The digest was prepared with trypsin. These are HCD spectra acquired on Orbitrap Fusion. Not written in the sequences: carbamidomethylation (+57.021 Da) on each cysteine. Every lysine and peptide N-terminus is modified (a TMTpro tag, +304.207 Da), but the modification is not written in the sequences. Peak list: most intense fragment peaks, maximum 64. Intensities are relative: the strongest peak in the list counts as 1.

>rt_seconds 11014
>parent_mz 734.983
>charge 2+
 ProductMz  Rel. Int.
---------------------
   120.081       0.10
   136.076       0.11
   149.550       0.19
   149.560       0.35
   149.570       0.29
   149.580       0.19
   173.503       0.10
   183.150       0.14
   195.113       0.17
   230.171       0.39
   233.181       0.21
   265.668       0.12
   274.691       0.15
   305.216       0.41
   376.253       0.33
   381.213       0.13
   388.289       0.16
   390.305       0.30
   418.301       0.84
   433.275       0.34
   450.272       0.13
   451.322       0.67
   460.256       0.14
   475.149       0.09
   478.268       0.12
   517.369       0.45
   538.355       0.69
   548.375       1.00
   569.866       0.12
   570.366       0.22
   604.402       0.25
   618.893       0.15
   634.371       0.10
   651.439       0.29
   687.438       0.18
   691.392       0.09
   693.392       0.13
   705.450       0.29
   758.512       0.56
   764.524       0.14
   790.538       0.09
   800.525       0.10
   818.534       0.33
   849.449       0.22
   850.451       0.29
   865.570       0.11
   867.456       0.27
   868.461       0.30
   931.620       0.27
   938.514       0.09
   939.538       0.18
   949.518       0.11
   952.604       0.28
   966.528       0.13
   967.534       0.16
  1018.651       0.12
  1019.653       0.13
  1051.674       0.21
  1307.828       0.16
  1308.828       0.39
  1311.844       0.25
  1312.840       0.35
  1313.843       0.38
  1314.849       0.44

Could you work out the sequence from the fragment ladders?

The precursor's neutral mass is 1467.951 Da, given m/z 734.983 and charge 2+.

Starting from water plus a proton (19.018), the y series reads from the C-terminus:
y1 451.322: +432.304 = K(+304.21)
y2 538.355: +87.033 = S
y3 651.439: +113.084 = L/I
y4 764.524: +113.085 = L/I
y5 865.570: +101.046 = T
y6 952.604: +87.034 = S
y7 1051.674: +99.070 = V
Whole peptide (MH+) minus the last y ion: 417.28 = L/I with the terminal +304.21

Here is the b series, read from the N-terminus and starting from a proton (1.007):
b1 418.301: +417.294 = L/I with the terminal +304.21
b2 517.369: +99.068 = V
b3 604.402: +87.033 = S
b4 705.450: +101.048 = T
b5 818.534: +113.084 = L/I
b6 931.620: +113.086 = L/I
b7 1018.651: +87.031 = S
The gap from the last b ion to the whole peptide (MH+, less water) is 432.30, which corresponds to K(+304.21)

Calculated mass 1467.952 Da; matched peptide LVSTLISK. Caveat: nothing in these steps tells L from I.

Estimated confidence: secure
Marked peaks: 305.216 is intact tag; 390.305 is a1; 418.301 is b1; 451.322 is y1; 517.369 is b2; 538.355 is y2; 604.402 is b3; 651.439 is y3; 687.438 is b4-H2O; 705.450 is b4; 764.524 is y4; 790.538 is a5; 800.525 is b5-H2O; 818.534 is b5; 865.570 is y5; 931.620 is b6; 952.604 is y6; 1018.651 is b7; 1019.653 is b7 iso1; 1051.674 is y7
Another precursor seems to contribute: AGPYSSVPPPSVPLPK, charge 3, m/z 734.43; its peaks: 433.275 is b2; 548.375 is y2; 693.392 is b4; 758.512 is y4; 867.456 is b6; 966.528 is b7